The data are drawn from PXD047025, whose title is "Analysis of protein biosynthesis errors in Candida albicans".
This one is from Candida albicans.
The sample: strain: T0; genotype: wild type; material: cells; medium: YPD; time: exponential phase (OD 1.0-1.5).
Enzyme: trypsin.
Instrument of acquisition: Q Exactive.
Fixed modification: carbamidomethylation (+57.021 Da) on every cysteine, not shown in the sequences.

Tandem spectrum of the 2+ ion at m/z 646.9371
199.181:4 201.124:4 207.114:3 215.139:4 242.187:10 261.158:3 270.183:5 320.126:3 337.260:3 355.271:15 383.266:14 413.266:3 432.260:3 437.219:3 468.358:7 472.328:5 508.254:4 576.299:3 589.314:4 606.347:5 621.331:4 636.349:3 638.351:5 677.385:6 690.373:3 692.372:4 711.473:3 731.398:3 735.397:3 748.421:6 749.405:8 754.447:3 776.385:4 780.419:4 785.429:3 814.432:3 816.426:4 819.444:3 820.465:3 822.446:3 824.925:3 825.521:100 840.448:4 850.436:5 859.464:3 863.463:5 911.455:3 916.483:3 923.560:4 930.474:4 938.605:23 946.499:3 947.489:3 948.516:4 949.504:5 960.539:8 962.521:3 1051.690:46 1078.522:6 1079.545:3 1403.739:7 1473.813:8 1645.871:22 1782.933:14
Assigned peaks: 242.19 b2, 337.26 b3-H2O, 355.27 b3, 413.27 y7²⁺, 468.36 b4, 825.52 y7, 938.61 y8, 1051.69 y9
Match: LKLIPLEVIVR
Confidence in the match: 90%
Modifications: none
Precursor mass error: +0.4 ppm
Bond coverage: 3 of 10
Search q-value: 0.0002
Precursor neutral mass: 1291.860 Da